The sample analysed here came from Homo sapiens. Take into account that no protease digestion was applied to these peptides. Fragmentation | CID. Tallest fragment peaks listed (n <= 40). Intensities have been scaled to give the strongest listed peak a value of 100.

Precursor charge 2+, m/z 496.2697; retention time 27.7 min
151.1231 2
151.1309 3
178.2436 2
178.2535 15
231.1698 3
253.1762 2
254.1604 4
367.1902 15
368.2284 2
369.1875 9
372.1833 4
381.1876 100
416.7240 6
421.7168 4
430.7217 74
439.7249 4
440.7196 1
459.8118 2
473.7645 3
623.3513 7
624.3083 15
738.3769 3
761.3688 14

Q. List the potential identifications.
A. RPDSPAHVL (0.99)

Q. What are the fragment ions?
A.
381.1876 b7^2+
430.7217 b8^2+
624.3083 b6
761.3688 b7
369.1875 b3
623.3513 y6
254.1604 b2
372.1833 b7-H2O^2+
421.7168 b8-H2O^2+
231.1698 y2
738.3769 y7
368.2284 y3